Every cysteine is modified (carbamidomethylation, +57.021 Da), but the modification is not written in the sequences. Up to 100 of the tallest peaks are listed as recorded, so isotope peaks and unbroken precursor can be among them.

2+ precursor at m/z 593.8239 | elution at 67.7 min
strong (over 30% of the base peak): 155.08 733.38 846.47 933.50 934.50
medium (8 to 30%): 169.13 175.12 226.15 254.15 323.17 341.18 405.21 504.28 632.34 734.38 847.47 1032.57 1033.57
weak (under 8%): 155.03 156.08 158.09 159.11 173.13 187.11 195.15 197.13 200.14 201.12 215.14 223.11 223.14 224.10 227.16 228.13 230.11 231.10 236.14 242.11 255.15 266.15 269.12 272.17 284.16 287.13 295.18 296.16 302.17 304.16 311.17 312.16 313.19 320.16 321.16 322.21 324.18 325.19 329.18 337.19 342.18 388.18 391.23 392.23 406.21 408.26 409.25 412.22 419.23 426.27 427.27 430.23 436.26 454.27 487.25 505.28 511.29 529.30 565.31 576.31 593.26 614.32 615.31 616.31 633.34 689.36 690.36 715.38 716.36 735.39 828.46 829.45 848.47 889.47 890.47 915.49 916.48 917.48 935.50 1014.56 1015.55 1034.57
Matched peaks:
175.12,y1 +R
304.16,y2 +E
405.21,y3 +T
504.28,y4 +V
632.34,y5 +Q
733.38,y6 +T
846.47,y7 +I
933.50,y8 +S
1032.57,y9 +V
565.31,y10(2+) +P
155.08,b2 +GP
254.15,b3 +V
341.18,b4 +S
454.27,b5 +I
158.09,y1-NH3
287.13,y2-NH3
388.18,y3-NH3
487.25,y4-NH3
614.32,y5-H2O
615.31,y5-NH3
715.38,y6-H2O
716.36,y6-NH3
828.46,y7-H2O
915.49,y8-H2O
1014.56,y9-H2O
236.14,b3-H2O
323.17,b4-H2O
436.26,b5-H2O
226.15,a3
313.19,a4
426.27,a5
159.11,int. VS-CO
169.13,int. PV-CO
173.13,int. SI-CO
187.11,int. VS
197.13,int. PV
200.14,int. QV-CO
201.12,int. SI
215.14,int. IT
228.13,int. QV
230.11,int. TQ
231.10,int. TE
266.15,int. PVS-H2O
284.16,int. PVS
302.17,int. SIT
311.17,int. TQV-H2O
329.18,int. TQV
430.23,int. SITQ
156.08,b2 M+1
227.16,a3 M+1
255.15,b3 M+1
324.18,b4-H2O M+1
342.18,b4 M+1
406.21,y3 M+1
427.27,a5 M+1
505.28,y4 M+1
616.31,y5-NH3 M+1
633.34,y5 M+1
734.38,y6 M+1
735.39,y6 M+2
829.45,y7-H2O M+1
847.47,y7 M+1
848.47,y7 M+2
916.48,y8-H2O M+1
934.50,y8 M+1
935.50,y8 M+2
1033.57,y9 M+1
1034.57,y9 M+2
Interpretation: GPVSITQVTER
P(correct): 99%
PTMs: none; Intensity explained: 91%; Cleavages seen: 10 of 10; Source protein: L-threonine aldolase, low-specificity, putative (SPO3156, Q5LNP7); Protein's organism: Ruegeria pomeroyi; Stretches of unproven order: none

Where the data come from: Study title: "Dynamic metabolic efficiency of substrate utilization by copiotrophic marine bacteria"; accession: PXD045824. Organisms in this study: Alteromonas macleodii and Ruegeria pomeroyi DSS-3. The sample: strain: DSS-3; material: cells; medium: acetate. enzyme=trypsin. Acquisition instrument: Orbitrap Fusion.